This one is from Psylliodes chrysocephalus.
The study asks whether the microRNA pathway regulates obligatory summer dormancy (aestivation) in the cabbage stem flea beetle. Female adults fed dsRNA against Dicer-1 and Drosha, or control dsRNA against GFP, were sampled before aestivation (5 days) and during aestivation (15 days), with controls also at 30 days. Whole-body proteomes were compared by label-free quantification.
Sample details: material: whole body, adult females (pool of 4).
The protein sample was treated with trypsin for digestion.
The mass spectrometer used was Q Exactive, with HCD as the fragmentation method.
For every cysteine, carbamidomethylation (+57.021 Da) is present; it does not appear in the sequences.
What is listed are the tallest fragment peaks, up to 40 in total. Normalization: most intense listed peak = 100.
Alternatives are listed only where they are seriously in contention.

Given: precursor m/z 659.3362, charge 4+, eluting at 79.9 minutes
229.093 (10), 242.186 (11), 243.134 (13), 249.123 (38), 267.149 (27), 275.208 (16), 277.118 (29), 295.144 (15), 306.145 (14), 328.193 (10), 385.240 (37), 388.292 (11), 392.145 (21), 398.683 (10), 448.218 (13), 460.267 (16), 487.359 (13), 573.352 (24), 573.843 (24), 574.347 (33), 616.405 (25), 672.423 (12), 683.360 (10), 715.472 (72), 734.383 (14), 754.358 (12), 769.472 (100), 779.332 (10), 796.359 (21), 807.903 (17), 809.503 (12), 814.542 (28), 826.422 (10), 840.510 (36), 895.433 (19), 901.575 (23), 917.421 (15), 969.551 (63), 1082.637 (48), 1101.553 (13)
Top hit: SAFEDFLCHLVDANNSVVEVLKK, good, 90%
Theoretical neutral mass: 2633.3159 Da; Mass error: -0.1 ppm; Explained intensity: 24%; Bonds covered: 8 of 22; Observed mass: 2633.316 Da; Order not fixed by the main ion series: S1-F3, E4-N15
Peak assignments: 275.208 y2; 306.145 b3; 388.292 y3; 392.145 FED internal; 487.359 y4; 616.405 y5; 715.472 y6; 814.542 y7; 901.575 y8
Probable second peptide in the scan: FFSSVNNVLEAPVIWVR, charge 3, m/z 659.69; its peaks: 295.144 b2; 460.267 y3; 573.352 y4; 672.423 y5; 769.472 y6; 796.359 b7; 840.510 y7; 895.433 b8; 969.551 y8; 1082.637 y9